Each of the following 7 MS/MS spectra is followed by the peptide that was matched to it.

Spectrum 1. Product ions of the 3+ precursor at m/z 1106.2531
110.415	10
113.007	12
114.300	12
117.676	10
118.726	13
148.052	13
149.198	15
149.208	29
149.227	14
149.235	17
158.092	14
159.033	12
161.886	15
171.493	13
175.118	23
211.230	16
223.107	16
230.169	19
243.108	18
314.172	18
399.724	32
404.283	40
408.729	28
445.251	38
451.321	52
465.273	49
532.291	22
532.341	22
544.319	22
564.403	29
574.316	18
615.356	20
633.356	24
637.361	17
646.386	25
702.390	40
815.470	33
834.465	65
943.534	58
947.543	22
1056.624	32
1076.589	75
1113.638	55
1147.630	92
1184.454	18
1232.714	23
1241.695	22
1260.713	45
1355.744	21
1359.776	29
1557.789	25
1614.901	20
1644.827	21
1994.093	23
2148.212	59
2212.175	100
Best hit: [TMTpro]-VQNTSLEAIVQNASSDNQGIQLSAVQAAR
Assignment confidence: 99%
Mods: a TMTpro tag on the N-terminus
Intensity explained: 57%
Organism: Mus musculus
Order not shown by the fragments: T4-S5, Q11-A13, S15-D16, Q26-A28
Ion assignments:
- 1147.630: b8
- 1076.589: b7
- 834.465: b5
- 943.534: y9
- 1113.638: y11
- 1260.713: b9
- 404.283: b1
- 702.390: y7
- 445.251: y4
- 815.470: y8
- 1056.624: y10
- 399.724: y8-NH3^2+
- 1359.776: b10
- 1557.789: y15
- 646.386: b3
- 1232.714: a9
- 175.118: y1
- 532.341: b2
- 1241.695: y12
- 544.319: y5
- 947.543: b6
- 1644.827: y16
- 1355.744: y13
- 615.356: y6
- 314.172: internal LEA
- 243.108: internal QN
- 158.092: y1-NH3

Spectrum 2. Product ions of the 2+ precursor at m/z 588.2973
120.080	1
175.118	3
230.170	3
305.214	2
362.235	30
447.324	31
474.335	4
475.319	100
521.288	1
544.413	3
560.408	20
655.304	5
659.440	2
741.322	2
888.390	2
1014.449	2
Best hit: [+304.2071]-TDAC[+45.9877]FIR
Assignment confidence: 90%
Organism: Mus musculus
Ion assignments:
- 655.304: y5
- 175.118: y1
- 741.322: b4
- 305.214: intact tag
- 888.390: b5
- 521.288: b2
- 120.080: imm(F)

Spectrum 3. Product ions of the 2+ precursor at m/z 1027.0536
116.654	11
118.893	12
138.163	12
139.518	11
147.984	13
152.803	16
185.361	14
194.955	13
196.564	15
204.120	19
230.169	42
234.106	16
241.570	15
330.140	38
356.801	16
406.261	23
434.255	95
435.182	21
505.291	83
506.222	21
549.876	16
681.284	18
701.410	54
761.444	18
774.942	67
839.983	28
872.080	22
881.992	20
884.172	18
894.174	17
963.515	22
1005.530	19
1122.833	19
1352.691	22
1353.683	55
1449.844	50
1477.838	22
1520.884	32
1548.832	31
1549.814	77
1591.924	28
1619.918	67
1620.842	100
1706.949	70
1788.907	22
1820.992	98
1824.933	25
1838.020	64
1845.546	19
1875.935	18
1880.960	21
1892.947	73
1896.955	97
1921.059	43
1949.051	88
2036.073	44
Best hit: [TMTpro]-EAPVPRPTPQVAASGGQS
Assignment confidence: 90%
Mods: a TMTpro tag on the N-terminus
Intensity explained: 21%
Organism: Mus musculus
Order not shown by the fragments: P3-V4, P5-A12, S14-G15, Q17-S18
Ion assignments:
- 434.255: b1
- 505.291: b2
- 701.410: b4
- 330.140: y4-H2O
- 1548.832: y16
- 406.261: a1
- 1352.691: y14
- 506.222: y6
- 435.182: y5
- 881.992: b15^2+
- 234.106: y2

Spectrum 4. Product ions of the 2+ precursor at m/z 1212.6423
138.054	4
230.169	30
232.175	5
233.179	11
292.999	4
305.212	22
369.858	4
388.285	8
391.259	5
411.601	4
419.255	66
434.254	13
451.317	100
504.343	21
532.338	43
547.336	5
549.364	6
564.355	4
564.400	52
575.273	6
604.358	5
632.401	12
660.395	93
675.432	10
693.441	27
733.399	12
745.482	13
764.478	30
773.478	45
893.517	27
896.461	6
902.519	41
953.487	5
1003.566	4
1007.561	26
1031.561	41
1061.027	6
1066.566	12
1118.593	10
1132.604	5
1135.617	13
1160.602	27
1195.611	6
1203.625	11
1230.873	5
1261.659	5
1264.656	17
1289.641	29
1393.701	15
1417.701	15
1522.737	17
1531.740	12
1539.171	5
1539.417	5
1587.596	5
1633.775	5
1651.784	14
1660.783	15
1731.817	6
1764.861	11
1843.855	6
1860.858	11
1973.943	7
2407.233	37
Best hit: [TMTpro]-NLQLEEEEQNEAELK[TMTpro]
Assignment confidence: 99%
Mods: a TMTpro tag on the N-terminus and a TMTpro tag on K15
Intensity explained: 80%
Organism: Mus musculus
Order not shown by the fragments: none
Ion assignments:
- 451.317: y1
- 660.395: b3
- 419.255: b1
- 564.400: y2
- 773.478: b4
- 532.338: b2
- 1031.561: b6
- 902.519: b5
- 764.478: y4
- 1289.641: b8
- 893.517: y5
- 1160.602: b7
- 693.441: y3
- 1007.561: y6
- 305.212: intact tag
- 504.343: a2
- 1522.737: y10
- 1264.656: y8
- 1660.783: b11
- 1393.701: y9
- 1417.701: b9
- 1651.784: y11
- 1135.617: y7
- 745.482: a4
- 1531.740: b10
- 632.401: a3
- 1860.858: b13
- 1203.625: precursor-H2O^2+
- 1764.861: y12
- 1118.593: y7-NH3
- 675.432: y3-H2O
- 1973.943: b14
- 1731.817: b12
- 1132.604: a7
- 391.259: a1
- 1633.775: y11-H2O
- 1003.566: a6

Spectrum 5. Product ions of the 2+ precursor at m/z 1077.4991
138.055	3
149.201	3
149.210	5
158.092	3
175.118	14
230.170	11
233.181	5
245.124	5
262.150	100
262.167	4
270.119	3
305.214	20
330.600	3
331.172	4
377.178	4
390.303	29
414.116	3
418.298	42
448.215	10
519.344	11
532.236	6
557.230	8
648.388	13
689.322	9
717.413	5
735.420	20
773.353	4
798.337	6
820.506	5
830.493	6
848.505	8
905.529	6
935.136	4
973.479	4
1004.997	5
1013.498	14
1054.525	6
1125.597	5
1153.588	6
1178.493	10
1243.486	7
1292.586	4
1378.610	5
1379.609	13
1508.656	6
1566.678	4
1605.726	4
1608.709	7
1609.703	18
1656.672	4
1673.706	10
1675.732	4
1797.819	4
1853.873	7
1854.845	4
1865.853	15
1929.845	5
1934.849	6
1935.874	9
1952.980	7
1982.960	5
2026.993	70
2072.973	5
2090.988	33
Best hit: [+304.2071]-ITESIGC[+45.9877]VM[+15.9949]TGM[+15.9949]TADSR
Assignment confidence: 90%
Organism: Mus musculus
Ion assignments:
- 262.150: y2
- 418.298: b1
- 390.303: a1
- 735.420: b4
- 305.214: intact tag
- 175.118: y1
- 648.388: b3
- 519.344: b2
- 448.215: y4
- 689.322: y7-CH4SO
- 848.505: b5
- 1153.588: b8
- 1054.525: b7
- 830.493: b5-H2O
- 905.529: b6
- 532.236: y5-NH3
- 245.124: y2-NH3
- 1125.597: a8
- 820.506: a5
- 717.413: b4-H2O
- 377.178: y3
- 1605.726: b12
- 158.092: y1-NH3

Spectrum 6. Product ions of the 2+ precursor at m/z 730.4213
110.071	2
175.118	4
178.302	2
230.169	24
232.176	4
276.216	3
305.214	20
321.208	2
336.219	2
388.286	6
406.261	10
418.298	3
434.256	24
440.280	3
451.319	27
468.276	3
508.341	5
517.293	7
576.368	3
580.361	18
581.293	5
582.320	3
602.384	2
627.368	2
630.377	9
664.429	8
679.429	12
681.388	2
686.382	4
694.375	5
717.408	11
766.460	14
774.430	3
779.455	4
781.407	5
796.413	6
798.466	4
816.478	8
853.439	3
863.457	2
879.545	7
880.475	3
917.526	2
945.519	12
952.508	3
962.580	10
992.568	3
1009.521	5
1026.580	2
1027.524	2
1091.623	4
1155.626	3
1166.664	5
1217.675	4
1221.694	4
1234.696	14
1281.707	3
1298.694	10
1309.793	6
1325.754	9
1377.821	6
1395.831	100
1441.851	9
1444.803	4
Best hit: [TMTpro]-EM[Oxidation]LSVEK[TMTpro]
Assignment confidence: 99%
Mods: a TMTpro tag on the N-terminus, oxidation on M2 and a TMTpro tag on K7
Intensity explained: 42%
Organism: Mus musculus
Order not shown by the fragments: none
Ion assignments:
- 451.319: y1
- 434.256: b1
- 305.214: intact tag
- 580.361: y2
- 766.460: y4
- 945.519: b6-CH4SO
- 679.429: y3
- 717.408: b4-CH4SO
- 962.580: y6-CH4SO
- 406.261: a1
- 630.377: b3-CH4SO
- 816.478: b5-CH4SO
- 879.545: y5
- 517.293: b2-CH4SO
- 1009.521: b6
- 694.375: b3
- 781.407: b4
- 581.293: b2
- 880.475: b5
- 440.280: y5^2+
- 1026.580: y6

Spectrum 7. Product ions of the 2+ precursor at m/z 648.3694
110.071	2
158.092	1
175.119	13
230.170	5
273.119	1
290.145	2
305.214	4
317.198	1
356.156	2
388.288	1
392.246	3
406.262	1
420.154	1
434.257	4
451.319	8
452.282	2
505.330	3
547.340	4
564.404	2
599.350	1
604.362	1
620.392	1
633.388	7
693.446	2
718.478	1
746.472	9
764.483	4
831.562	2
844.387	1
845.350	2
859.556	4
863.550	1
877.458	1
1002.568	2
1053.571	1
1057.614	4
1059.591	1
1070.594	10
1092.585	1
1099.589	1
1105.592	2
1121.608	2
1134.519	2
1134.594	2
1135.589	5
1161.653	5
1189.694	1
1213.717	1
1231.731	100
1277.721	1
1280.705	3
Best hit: [TMTpro]-SLQLLM[Oxidation]DR
Assignment confidence: 95%
Mods: a TMTpro tag on the N-terminus and oxidation on M6
Intensity explained: 24%
Organism: Mus musculus
Order not shown by the fragments: none
Ion assignments:
- 175.119: y1
- 746.472: b4
- 633.388: b3
- 859.556: b5
- 305.214: intact tag
- 1057.614: b7-CH4SO
- 505.330: b2
- 392.246: b1
- 831.562: a5
- 290.145: y2
- 1121.608: b7
- 718.478: a4
- 273.119: y2-NH3
- 599.350: y5-CH4SO
- 420.154: y3-NH3
- 158.092: y1-NH3

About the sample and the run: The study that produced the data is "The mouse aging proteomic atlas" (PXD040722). This sample is of Mus musculus origin. For digestion, trypsin was used. The mass spectrometer was Orbitrap Fusion Lumos.